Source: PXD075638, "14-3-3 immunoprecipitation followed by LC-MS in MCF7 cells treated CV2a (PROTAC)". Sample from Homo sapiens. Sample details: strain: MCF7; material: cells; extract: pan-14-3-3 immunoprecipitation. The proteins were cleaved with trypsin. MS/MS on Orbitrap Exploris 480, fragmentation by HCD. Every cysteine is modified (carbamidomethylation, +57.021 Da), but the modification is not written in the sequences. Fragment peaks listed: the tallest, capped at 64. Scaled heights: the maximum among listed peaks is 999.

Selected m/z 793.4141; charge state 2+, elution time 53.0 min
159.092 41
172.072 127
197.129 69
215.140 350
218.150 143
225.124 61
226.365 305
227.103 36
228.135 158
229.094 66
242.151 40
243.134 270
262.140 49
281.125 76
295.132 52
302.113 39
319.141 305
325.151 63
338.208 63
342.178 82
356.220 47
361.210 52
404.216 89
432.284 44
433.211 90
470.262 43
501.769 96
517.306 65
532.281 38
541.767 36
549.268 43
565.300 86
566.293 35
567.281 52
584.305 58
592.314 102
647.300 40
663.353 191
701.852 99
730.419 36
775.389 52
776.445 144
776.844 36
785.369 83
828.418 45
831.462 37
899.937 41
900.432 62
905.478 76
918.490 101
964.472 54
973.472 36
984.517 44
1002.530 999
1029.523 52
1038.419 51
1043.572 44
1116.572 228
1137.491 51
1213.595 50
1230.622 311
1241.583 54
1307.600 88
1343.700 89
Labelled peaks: {"y9+": 1002.530, "a2+": 215.140, "y11+": 1230.622, "b2+": 243.134, "y10+": 1116.572, "y6+": 663.353, "internal LN": 228.135, "y2+": 218.150, "y5+": 592.314, "y9++": 501.769, "y12+": 1343.700, "internal LNN": 342.178, "y8+": 905.478, "internal NN": 229.094, "b3-H2O+": 338.208, "b2-H2O+": 225.124, "b5+": 584.305, "b5-NH3+": 567.281, "y11-NH3+": 1213.595, "b3+": 356.220, "y9-H2O+": 984.517, "y4+": 432.284, "b4+": 470.262, "internal PE": 227.103, "b5-H2O+": 566.293}
Leading candidate: EILNNPELACTLAK
Probability correct: 0.99
Other possibilities: none close
Modified residues: only the fixed ones | Molecular formula: C68H116N18O23S | Monoisotopic mass: 1584.8181 Da | Explained intensity: 56% | Bond coverage: 9 of 13 | Source protein: 14-3-3 protein theta (YWHAQ, P27348) | Location: 180-193 | Taxon: Homo sapiens | Neutral mass: 1584.814 Da | Order not shown by the fragments: E1-I2, E7-L8, T11-L12, A13-K14